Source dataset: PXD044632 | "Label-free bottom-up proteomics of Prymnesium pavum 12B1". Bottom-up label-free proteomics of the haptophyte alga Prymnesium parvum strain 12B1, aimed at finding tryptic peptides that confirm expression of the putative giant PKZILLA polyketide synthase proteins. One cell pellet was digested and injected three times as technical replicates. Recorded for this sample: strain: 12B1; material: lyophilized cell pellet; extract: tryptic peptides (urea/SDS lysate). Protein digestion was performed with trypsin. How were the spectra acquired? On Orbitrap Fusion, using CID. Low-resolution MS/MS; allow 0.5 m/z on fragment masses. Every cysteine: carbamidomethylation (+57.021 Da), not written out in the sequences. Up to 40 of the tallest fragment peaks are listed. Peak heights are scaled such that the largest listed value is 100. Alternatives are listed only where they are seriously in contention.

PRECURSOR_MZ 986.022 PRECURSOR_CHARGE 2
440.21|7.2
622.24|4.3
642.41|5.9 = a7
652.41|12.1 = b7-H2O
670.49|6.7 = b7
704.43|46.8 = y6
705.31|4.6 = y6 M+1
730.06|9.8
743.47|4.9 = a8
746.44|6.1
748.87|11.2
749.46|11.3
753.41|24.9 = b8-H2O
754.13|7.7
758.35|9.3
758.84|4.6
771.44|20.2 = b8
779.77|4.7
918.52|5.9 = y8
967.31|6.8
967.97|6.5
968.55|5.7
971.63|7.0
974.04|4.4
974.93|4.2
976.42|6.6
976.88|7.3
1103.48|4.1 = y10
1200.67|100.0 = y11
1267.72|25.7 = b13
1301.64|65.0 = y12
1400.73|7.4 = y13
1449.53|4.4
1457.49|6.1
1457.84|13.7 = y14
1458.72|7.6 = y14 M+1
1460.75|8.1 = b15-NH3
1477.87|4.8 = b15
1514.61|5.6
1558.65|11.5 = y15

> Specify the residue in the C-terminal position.
It is lysine (K).

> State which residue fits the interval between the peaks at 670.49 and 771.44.
Taking the difference yields 100.95, in agreement with threonine (T), residue mass 101.05.

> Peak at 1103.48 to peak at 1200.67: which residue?
Subtraction gives 97.19, which matches the residue mass of proline (P) (97.05).

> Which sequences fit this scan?
1. LSLVTGVTPGQDVPLSMEK (confident, 99%)